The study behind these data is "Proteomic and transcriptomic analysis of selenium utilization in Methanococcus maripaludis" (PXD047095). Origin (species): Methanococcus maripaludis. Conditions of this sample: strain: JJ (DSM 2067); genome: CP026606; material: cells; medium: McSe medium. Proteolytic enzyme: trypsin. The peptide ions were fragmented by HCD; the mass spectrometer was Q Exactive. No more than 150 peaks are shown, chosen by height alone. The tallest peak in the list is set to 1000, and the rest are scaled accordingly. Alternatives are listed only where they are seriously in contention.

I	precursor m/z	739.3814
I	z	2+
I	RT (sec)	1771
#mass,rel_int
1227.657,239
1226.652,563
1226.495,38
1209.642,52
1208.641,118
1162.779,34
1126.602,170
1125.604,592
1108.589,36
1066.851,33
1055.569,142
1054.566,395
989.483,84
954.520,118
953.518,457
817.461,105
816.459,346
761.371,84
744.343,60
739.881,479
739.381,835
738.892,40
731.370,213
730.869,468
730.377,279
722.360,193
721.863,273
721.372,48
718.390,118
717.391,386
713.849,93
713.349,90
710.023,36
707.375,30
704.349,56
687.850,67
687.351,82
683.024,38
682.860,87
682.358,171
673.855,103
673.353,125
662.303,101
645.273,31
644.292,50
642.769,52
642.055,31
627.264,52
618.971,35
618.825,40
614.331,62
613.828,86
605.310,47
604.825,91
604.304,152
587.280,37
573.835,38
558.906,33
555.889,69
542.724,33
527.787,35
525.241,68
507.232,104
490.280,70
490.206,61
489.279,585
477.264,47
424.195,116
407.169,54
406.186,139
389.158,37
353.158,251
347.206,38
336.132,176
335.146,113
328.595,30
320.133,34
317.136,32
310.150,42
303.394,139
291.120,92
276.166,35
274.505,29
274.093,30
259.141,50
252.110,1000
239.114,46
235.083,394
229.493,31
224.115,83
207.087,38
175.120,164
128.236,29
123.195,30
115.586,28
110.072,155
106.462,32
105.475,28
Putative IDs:
- NHTATHVIN[+0.9840]AAATR: 99%
Calculated mass: 1476.7433 Da | Bond coverage: 12 of 13 | Species: Methanococcus maripaludis | Neutral mass: 1476.748 Da
Peak identities:
  175.120 y1
  276.166 y2
  347.206 y3
  489.279 y5
  604.304 y6
  717.391 y7
  816.459 y8
  953.518 y9
  477.264 y9++
  1054.566 y10
  527.787 y10++
  1125.604 y11
  1226.652 y12
  613.828 y12++
  682.358 y13++
  252.110 b2
  353.158 b3
  424.195 b4
  525.241 b5
  662.303 b6
  761.371 b7
  989.483 b9
  259.141 y2-NH3
  587.280 y6-NH3
  1208.641 y12-H2O
  604.825 y12-H2O++
  673.353 y13-H2O++
  235.083 b2-NH3
  335.146 b3-H2O
  336.132 b3-NH3
  406.186 b4-H2O
  407.169 b4-NH3
  507.232 b5-H2O
  644.292 b6-H2O
  645.273 b6-NH3
  744.343 b7-NH3
  224.115 a2
  730.377 precursor-H2O++
  730.869 precursor-NH3++
  739.381 precursor++
  239.114 int(HT)
  310.150 int(HTA)
  110.072 imm(H)
  490.280 y5 M+1
  605.310 y6 M+1
  614.331 y12++ M+1
  673.855 y13-H2O++ M+1
  682.860 y13++ M+1
  718.390 y7 M+1
  731.370 precursor-NH3++ M+1
  739.881 precursor++ M+1
  817.461 y8 M+1
  954.520 y9 M+1
  1055.569 y10 M+1
  1126.602 y11 M+1
  1209.642 y12-H2O M+1
  1227.657 y12 M+1